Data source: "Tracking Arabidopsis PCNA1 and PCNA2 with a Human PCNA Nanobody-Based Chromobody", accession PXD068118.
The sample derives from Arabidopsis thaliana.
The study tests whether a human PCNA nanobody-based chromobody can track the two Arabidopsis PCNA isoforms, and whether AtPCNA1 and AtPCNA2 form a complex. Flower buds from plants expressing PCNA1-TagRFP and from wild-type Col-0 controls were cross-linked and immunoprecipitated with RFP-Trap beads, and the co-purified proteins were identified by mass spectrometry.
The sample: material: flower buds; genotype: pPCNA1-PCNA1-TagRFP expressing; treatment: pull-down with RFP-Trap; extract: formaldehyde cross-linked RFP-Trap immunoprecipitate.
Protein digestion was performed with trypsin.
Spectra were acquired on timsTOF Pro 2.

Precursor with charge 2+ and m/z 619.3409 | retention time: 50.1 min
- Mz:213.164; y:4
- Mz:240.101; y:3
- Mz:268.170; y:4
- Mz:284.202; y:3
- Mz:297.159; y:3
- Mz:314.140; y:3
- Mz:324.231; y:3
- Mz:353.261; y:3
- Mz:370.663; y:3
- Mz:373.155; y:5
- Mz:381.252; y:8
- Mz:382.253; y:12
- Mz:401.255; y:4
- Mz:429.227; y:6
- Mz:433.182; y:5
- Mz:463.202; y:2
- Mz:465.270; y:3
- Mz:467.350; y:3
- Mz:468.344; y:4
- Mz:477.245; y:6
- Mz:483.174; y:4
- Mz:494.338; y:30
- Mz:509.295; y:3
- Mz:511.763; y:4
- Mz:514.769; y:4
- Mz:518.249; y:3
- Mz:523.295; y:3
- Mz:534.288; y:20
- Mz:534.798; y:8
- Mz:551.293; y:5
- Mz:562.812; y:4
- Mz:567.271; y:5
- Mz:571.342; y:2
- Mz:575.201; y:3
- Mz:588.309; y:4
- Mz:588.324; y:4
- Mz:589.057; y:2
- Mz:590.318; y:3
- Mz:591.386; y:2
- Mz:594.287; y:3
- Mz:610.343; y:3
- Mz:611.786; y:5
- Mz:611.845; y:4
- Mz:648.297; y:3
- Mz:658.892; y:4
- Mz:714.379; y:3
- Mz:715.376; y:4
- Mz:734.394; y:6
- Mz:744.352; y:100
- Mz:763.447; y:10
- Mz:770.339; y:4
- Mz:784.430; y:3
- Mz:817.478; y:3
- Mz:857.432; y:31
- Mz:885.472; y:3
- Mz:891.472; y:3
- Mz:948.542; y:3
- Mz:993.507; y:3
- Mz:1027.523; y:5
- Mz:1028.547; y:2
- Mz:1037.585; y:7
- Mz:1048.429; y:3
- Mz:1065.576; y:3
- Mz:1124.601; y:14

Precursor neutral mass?
Applying (m/z − 1.00728) × 2 yields 1236.667 Da.

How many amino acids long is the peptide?
It contains 11 residues.

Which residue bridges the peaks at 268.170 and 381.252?
For a gap of 113.082, the match is leucine or isoleucine (L/I), with residue mass 113.084.

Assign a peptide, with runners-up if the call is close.
- IGPILPEDIDR 99%

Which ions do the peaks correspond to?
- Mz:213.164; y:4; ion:?
- Mz:240.101; y:3; ion:?
- Mz:268.170; y:4; ion:b(3)
- Mz:284.202; y:3; ion:?
- Mz:297.159; y:3; ion:?
- Mz:314.140; y:3; ion:?
- Mz:324.231; y:3; ion:internal PIL
- Mz:353.261; y:3; ion:?
- Mz:370.663; y:3; ion:?
- Mz:373.155; y:5; ion:?
- Mz:381.252; y:8; ion:b(4)
- Mz:382.253; y:12; ion:?
- Mz:401.255; y:4; ion:?
- Mz:429.227; y:6; ion:y(7) 2+
- Mz:433.182; y:5; ion:?
- Mz:463.202; y:2; ion:?
- Mz:465.270; y:3; ion:?
- Mz:467.350; y:3; ion:?
- Mz:468.344; y:4; ion:?
- Mz:477.245; y:6; ion:y(8)-NH3 2+
- Mz:483.174; y:4; ion:?
- Mz:494.338; y:30; ion:b(5)
- Mz:509.295; y:3; ion:?
- Mz:511.763; y:4; ion:?
- Mz:514.769; y:4; ion:?
- Mz:518.249; y:3; ion:y(4)
- Mz:523.295; y:3; ion:?
- Mz:534.288; y:20; ion:y(9) 2+
- Mz:534.798; y:8; ion:?
- Mz:551.293; y:5; ion:?
- Mz:562.812; y:4; ion:y(10) 2+
- Mz:567.271; y:5; ion:?
- Mz:571.342; y:2; ion:?
- Mz:575.201; y:3; ion:?
- Mz:588.309; y:4; ion:?
- Mz:588.324; y:4; ion:?
- Mz:589.057; y:2; ion:?
- Mz:590.318; y:3; ion:?
- Mz:591.386; y:2; ion:b(6)
- Mz:594.287; y:3; ion:?
- Mz:610.343; y:3; ion:p-H2O 2+
- Mz:611.786; y:5; ion:?
- Mz:611.845; y:4; ion:?
- Mz:648.297; y:3; ion:?
- Mz:658.892; y:4; ion:?
- Mz:714.379; y:3; ion:?
- Mz:715.376; y:4; ion:?
- Mz:734.394; y:6; ion:?
- Mz:744.352; y:100; ion:y(6)
- Mz:763.447; y:10; ion:?
- Mz:770.339; y:4; ion:?
- Mz:784.430; y:3; ion:?
- Mz:817.478; y:3; ion:?
- Mz:857.432; y:31; ion:y(7)
- Mz:885.472; y:3; ion:?
- Mz:891.472; y:3; ion:?
- Mz:948.542; y:3; ion:b(9)
- Mz:993.507; y:3; ion:?
- Mz:1027.523; y:5; ion:?
- Mz:1028.547; y:2; ion:?
- Mz:1037.585; y:7; ion:?
- Mz:1048.429; y:3; ion:?
- Mz:1065.576; y:3; ion:?
- Mz:1124.601; y:14; ion:y(10)